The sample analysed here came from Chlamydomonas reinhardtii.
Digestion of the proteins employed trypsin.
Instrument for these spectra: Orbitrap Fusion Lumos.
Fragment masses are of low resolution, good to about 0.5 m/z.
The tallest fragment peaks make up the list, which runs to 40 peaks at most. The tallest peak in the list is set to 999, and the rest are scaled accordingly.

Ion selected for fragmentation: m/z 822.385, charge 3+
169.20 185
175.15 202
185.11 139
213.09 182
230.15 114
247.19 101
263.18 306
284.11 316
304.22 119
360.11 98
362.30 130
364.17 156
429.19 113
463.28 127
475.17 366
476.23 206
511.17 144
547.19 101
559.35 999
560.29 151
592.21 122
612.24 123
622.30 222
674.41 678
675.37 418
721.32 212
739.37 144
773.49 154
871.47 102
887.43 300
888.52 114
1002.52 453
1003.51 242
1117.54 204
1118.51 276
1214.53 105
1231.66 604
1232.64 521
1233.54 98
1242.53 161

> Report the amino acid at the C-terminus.
Arginine [R].

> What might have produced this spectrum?
ETFDFVVDPAINDDNVDAALER - 0.99

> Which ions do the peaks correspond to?
- 175.15: y1
- 213.09: b2-H2O
- 247.19: b4++
- 304.22: y2
- 360.11: b3-H2O
- 475.17: b4-H2O
- 559.35: y5
- 560.29: y5 13C
- 622.30: b5-H2O
- 674.41: y6
- 721.32: b6-H2O
- 739.37: b6
- 773.49: y7
- 887.43: y8
- 888.52: y8 13C
- 1002.52: y9
- 1003.51: y9 13C
- 1117.54: y10
- 1118.51: y20++
- 1214.53: y11-NH3
- 1231.66: y11
- 1232.64: y11 13C